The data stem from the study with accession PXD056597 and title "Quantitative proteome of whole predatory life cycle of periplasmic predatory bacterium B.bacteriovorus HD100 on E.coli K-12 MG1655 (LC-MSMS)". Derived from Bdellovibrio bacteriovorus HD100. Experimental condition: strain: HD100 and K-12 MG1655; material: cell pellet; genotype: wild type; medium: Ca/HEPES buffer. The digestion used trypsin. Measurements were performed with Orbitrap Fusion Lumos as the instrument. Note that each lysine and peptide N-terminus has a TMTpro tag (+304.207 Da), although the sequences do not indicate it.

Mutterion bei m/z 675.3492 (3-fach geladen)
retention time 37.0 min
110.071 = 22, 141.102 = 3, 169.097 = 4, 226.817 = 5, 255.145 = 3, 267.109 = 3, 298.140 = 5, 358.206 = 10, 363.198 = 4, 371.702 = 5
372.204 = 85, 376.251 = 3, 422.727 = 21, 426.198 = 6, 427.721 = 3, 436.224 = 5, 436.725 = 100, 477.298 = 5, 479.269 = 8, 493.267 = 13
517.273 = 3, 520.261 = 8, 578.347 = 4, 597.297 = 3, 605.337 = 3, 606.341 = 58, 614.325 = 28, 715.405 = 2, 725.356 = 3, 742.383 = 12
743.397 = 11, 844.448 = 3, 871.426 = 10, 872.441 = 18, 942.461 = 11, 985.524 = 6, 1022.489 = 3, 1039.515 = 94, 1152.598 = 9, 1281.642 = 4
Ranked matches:
* ATEHEIPAEQPGTSPR [99%]
PTMs: only the fixed ones; Calculated mass: 2023.0295 Da; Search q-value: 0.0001; Protein: Putative sulfatase (Bd2884, Q6MJ97); Residues: 606-621; Taxon: Bdellovibrio bacteriovorus; Observed mass: 2023.026 Da; Order not fixed by the main ion series: G12-R16
Fragment annotation:
- 110.07: Imm-H
- 141.10: internal-PA-CO
- 169.10: internal-PA
- 255.15: y2-NH3
- 267.11: internal-EH
- 298.14: internal-PAE
- 363.20: b4-H2O++
- 372.20: b4++
- 376.25: b1
- 426.20: internal-PAEQ
- 427.72: b5-H2O++
- 436.73: b5++
- 477.30: b2
- 493.27: b6++
- 517.27: y5
- 520.26: y10++
- 578.35: a3
- 597.30: y6-NH3
- 606.34: b3
- 614.33: y6
- 715.41: a4
- 725.36: y7-NH3
- 742.38: y7
- 743.40: b4
- 844.45: a5
- 871.43: y8
- 872.44: b5
- 942.46: y9
- 985.52: b6
- 1022.49: y10-NH3
- 1039.52: y10
- 1152.60: y11
- 1281.64: y12